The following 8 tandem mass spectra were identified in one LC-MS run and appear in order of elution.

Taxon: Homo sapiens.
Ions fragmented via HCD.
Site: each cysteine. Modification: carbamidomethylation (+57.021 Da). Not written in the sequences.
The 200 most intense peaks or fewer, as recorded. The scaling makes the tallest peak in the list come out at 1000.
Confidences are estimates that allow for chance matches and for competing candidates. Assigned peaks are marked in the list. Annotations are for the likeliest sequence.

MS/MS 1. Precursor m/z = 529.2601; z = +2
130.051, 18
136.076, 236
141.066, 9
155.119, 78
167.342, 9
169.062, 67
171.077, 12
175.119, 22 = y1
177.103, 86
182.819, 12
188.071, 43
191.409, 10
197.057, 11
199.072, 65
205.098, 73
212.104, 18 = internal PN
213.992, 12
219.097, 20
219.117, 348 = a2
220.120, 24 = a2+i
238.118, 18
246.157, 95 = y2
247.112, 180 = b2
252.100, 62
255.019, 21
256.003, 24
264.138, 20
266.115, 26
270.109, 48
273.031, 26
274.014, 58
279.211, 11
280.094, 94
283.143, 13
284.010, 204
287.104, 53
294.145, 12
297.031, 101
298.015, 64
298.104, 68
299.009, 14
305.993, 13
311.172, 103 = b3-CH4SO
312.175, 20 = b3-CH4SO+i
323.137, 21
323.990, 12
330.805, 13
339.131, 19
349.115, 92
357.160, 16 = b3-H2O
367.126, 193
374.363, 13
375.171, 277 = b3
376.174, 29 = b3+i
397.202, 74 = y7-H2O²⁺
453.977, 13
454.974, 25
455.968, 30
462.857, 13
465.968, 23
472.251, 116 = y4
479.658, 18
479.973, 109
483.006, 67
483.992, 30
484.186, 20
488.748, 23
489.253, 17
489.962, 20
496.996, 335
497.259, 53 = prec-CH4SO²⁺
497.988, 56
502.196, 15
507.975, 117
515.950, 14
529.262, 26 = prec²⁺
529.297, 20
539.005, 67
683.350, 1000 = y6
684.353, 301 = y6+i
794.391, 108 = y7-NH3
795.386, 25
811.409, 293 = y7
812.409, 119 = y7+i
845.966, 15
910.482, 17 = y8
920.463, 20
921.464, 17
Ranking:
1. M(+15.99)VQPNPEAR (0.99)
PTMs: oxidation on M1
Molecular formula: C43H72N14O15S
Cleavages seen: 6 of 8
Observed mass: 1056.506 Da
Order not fixed by the main ion series: P4-N5, P6-E7

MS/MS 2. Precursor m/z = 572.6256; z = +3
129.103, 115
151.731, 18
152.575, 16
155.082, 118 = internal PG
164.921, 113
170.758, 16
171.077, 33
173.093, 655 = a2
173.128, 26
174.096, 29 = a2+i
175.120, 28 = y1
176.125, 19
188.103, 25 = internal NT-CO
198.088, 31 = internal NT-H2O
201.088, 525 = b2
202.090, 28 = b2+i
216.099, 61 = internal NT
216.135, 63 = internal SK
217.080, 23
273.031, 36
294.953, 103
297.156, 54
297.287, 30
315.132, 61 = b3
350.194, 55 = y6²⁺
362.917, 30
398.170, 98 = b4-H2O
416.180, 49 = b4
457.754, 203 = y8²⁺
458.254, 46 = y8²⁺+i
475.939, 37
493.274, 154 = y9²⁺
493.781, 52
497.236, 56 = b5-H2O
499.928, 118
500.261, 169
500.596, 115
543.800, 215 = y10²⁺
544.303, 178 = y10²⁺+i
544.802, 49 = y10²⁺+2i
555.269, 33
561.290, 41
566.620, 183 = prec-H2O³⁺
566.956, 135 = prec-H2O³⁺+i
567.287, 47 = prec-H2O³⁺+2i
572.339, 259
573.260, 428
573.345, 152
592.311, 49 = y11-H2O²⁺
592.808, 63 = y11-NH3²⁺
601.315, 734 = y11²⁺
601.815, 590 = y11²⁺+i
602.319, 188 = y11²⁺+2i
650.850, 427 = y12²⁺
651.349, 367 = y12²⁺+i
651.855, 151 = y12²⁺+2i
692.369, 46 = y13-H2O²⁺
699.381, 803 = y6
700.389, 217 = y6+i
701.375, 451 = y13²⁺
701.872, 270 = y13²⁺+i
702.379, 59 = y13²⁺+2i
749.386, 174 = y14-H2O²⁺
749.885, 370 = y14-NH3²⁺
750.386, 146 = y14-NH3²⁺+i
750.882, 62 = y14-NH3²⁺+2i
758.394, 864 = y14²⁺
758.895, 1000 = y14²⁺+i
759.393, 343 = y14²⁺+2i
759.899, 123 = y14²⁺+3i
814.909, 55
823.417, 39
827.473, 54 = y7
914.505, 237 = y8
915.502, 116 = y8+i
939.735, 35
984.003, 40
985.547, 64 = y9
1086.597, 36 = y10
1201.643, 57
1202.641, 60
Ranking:
1. AENTVDTASKPGLQER (0.99)
PTMs: none
Molecular formula: C70H118N22O28
Cleavages seen: 10 of 15
Observed mass: 1714.855 Da
Order not fixed by the main ion series: A1-E2, P11-E15

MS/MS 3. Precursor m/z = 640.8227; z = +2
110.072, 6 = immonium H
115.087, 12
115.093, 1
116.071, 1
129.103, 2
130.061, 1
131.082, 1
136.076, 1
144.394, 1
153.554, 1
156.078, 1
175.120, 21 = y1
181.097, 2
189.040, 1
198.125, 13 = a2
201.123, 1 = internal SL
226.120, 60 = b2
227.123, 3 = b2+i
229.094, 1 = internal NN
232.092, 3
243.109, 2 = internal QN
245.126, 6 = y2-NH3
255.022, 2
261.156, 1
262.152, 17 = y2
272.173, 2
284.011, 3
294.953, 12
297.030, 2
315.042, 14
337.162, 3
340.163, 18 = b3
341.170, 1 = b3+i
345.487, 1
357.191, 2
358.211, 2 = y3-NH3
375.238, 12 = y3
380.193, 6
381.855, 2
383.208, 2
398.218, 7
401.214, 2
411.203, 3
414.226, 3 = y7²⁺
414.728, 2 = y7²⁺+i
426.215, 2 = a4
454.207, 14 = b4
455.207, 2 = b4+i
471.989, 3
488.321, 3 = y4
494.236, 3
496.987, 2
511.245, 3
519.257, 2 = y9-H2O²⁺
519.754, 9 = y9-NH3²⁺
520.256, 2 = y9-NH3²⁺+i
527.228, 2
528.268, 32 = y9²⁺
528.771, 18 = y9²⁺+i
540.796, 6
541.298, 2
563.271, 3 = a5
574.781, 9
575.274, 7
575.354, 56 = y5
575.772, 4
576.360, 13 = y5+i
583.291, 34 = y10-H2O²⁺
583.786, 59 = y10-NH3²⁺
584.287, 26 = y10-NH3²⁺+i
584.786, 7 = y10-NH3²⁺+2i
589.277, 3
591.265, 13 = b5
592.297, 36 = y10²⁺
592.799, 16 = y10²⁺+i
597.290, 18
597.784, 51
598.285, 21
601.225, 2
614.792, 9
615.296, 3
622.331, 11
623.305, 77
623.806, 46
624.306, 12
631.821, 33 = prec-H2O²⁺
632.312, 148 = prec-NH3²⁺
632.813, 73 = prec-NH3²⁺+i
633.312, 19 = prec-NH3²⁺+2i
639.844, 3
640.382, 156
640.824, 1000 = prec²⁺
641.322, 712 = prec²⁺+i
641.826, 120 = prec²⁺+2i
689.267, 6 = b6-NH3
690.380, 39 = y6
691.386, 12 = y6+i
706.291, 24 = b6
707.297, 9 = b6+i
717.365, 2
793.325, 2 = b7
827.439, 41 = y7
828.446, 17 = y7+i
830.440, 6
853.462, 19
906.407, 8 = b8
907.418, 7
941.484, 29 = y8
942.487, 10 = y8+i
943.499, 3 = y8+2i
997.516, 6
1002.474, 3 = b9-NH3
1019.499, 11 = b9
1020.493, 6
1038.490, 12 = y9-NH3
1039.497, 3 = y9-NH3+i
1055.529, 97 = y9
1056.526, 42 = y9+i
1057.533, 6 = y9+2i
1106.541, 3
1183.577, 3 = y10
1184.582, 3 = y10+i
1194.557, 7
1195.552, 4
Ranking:
1. PQNNHDSLLSR (0.99)
PTMs: none
Molecular formula: C52H85N19O19
Cleavages seen: 10 of 10
Observed mass: 1279.631 Da
Order not fixed by the main ion series: none

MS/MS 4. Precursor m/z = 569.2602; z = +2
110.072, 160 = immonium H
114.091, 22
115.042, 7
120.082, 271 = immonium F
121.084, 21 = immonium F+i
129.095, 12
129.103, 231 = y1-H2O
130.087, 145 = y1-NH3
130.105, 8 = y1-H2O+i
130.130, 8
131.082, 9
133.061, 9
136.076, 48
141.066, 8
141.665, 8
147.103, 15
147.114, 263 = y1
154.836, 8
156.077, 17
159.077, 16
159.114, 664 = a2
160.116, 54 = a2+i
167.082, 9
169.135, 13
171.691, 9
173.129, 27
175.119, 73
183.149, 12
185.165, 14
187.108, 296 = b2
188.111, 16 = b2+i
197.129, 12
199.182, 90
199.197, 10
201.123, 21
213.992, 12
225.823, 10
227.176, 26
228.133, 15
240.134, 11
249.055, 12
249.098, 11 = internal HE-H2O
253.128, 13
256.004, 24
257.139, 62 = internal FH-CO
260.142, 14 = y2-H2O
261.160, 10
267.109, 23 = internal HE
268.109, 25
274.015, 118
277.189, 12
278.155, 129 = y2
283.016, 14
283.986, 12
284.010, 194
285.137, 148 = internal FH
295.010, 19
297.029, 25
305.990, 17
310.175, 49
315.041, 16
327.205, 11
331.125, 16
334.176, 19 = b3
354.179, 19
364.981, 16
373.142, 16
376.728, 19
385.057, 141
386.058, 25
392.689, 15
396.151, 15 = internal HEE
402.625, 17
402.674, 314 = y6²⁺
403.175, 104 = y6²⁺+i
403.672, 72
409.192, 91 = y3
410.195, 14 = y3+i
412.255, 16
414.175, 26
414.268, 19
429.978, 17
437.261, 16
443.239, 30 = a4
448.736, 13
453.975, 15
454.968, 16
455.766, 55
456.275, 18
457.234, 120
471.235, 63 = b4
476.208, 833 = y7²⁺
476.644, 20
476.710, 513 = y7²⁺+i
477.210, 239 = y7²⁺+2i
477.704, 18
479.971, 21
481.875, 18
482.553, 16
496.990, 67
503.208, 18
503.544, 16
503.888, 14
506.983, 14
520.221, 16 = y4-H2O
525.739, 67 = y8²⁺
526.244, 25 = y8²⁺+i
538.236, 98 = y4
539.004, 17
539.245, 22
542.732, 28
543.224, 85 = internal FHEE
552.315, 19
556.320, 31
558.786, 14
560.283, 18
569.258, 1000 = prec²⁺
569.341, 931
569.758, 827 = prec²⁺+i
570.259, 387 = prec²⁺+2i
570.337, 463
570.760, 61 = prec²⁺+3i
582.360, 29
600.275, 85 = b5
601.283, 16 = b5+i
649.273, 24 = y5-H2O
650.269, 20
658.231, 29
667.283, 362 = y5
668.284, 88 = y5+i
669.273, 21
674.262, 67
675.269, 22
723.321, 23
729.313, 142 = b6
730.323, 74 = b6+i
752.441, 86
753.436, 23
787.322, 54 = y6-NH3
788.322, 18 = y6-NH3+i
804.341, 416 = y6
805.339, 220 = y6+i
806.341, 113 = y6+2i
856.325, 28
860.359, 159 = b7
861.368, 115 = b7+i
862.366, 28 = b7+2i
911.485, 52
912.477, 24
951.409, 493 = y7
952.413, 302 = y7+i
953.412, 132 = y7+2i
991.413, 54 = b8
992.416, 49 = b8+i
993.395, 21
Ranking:
1. SVFHEEMMK (0.99)
PTMs: none
Molecular formula: C49H76N12O15S2
Cleavages seen: 8 of 8
Observed mass: 1136.506 Da
Order not fixed by the main ion series: none

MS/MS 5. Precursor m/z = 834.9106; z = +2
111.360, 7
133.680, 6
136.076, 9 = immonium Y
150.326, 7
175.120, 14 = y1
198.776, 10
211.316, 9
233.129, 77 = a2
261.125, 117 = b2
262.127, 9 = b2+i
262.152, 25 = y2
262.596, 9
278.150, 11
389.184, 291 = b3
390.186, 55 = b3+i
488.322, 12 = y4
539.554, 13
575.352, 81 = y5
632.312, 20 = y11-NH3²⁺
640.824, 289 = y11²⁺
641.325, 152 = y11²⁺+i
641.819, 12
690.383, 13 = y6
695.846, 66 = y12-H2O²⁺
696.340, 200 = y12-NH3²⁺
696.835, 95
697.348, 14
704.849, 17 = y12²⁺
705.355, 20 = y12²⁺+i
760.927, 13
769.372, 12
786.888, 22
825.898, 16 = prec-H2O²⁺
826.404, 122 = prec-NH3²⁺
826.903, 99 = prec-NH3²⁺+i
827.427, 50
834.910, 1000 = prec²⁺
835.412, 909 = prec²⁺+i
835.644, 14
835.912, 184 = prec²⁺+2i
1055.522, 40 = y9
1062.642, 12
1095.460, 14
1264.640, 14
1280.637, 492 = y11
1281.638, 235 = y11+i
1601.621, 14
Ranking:
1. PYQPQNNHDSLLSR (0.99)
PTMs: none
Molecular formula: C71H109N23O24
Cleavages seen: 8 of 13
Observed mass: 1667.807 Da
Order not fixed by the main ion series: P1-Y2, P4-Q5, N6-H8

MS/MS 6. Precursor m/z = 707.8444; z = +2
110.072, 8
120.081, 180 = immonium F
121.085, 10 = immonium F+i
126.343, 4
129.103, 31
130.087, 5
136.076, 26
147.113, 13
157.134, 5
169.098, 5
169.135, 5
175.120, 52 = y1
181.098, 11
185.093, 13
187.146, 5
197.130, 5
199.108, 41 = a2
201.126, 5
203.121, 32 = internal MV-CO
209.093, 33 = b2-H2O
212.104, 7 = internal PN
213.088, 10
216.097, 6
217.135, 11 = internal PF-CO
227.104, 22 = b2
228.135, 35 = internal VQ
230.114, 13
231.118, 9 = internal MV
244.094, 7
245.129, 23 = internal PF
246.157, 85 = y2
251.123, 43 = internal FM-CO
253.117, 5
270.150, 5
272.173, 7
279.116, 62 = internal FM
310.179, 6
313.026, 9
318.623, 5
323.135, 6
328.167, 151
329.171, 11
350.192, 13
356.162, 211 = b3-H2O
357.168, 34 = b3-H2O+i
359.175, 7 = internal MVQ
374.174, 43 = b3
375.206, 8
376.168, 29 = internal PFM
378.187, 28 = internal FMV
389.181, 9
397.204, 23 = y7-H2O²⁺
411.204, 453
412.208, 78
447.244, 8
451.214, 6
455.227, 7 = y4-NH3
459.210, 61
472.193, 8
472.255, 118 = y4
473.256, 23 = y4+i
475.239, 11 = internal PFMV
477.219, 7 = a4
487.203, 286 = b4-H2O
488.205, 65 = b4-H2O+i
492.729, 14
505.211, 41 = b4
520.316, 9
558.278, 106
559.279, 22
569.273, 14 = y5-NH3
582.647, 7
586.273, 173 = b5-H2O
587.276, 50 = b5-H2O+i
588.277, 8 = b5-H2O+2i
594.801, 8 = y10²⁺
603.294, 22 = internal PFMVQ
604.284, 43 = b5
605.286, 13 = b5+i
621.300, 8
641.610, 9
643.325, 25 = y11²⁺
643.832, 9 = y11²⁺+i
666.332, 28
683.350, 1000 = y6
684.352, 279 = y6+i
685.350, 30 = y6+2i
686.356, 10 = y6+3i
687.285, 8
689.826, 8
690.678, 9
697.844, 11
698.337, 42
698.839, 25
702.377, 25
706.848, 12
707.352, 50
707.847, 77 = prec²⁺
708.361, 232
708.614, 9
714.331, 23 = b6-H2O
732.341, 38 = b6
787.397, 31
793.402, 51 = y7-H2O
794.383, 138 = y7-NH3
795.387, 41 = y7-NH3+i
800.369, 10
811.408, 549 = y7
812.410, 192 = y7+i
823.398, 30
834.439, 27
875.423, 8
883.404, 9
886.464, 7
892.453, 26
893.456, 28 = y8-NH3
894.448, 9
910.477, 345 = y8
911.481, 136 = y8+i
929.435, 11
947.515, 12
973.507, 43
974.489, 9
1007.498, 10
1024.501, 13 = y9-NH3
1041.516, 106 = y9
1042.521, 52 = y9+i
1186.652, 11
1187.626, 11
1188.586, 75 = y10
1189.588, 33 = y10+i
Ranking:
1. EPFMVQPNPEAR (0.99)
PTMs: none
Molecular formula: C62H95N17O19S
Cleavages seen: 9 of 11
Observed mass: 1413.674 Da
Order not fixed by the main ion series: P7-N8, P9-E10

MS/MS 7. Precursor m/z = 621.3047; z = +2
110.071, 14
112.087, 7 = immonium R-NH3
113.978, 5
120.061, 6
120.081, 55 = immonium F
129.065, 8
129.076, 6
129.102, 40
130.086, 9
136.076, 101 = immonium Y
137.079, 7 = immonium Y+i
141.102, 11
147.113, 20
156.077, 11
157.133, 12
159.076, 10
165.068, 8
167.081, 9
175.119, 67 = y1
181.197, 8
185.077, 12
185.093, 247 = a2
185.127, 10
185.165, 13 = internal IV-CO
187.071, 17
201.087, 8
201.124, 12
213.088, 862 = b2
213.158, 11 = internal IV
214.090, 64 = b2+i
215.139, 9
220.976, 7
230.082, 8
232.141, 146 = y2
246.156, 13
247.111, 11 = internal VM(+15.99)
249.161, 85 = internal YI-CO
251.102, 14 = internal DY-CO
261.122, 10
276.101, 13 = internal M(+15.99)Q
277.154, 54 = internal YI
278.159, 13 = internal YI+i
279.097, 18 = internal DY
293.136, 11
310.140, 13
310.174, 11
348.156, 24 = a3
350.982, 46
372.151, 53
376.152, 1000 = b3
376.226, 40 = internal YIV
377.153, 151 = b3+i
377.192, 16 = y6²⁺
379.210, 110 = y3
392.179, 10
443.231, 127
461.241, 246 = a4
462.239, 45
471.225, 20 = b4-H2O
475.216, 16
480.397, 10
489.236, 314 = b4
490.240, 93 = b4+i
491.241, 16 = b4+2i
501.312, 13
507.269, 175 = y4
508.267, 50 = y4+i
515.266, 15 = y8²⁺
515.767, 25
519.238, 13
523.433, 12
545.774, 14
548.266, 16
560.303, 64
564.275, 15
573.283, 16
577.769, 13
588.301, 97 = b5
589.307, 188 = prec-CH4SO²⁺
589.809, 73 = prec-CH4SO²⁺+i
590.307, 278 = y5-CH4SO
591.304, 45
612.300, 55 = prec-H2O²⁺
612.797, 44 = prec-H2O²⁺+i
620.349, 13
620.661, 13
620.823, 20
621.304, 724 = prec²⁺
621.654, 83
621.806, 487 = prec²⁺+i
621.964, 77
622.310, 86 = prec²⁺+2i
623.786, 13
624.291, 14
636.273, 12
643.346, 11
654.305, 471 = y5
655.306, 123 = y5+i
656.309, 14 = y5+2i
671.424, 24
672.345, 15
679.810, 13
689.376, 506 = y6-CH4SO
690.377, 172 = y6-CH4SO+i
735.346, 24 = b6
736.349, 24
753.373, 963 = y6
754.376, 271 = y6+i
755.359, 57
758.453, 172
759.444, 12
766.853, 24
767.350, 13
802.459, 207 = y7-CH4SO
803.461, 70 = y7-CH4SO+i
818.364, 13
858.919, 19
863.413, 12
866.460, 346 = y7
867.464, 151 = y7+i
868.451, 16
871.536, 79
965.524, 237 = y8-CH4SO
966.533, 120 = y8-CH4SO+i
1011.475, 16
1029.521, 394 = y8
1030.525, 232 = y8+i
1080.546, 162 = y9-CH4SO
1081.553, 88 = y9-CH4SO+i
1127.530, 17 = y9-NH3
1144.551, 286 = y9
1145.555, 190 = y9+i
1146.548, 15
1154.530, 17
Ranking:
1. PDYIVM(+15.99)QFGR (0.99)
PTMs: oxidation on M6
Molecular formula: C56H84N14O16S
Cleavages seen: 9 of 9
Observed mass: 1240.595 Da
Order not fixed by the main ion series: none

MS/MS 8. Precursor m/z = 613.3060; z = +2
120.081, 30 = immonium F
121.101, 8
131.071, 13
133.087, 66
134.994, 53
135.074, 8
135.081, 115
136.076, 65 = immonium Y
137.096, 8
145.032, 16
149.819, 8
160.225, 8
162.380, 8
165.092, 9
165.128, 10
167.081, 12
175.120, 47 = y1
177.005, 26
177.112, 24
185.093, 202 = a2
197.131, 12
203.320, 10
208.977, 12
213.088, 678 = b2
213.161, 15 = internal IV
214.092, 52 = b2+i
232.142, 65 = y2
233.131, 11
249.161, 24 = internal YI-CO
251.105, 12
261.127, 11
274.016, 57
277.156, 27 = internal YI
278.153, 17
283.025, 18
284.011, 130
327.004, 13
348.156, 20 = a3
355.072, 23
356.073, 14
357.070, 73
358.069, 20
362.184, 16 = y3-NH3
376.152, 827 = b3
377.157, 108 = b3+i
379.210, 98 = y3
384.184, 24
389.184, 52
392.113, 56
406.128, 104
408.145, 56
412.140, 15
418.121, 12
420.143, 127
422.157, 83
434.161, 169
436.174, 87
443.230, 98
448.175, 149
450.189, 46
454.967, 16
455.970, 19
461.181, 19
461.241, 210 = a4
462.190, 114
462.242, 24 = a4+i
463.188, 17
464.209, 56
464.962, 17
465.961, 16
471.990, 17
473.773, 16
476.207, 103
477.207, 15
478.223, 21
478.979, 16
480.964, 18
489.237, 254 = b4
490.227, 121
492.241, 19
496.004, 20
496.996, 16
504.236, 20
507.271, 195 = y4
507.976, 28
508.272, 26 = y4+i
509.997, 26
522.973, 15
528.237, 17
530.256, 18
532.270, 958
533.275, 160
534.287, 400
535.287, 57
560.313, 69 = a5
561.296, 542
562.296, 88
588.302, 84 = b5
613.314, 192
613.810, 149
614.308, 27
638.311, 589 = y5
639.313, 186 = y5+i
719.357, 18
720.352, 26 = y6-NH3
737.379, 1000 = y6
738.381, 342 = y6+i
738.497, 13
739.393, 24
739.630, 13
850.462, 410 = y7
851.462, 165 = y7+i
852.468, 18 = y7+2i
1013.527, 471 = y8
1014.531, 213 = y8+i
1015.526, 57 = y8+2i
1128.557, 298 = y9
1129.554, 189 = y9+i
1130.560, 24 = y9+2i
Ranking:
1. PDYIVMQFGR (0.99)
PTMs: none
Molecular formula: C56H84N14O15S
Cleavages seen: 9 of 9
Observed mass: 1224.597 Da
Order not fixed by the main ion series: none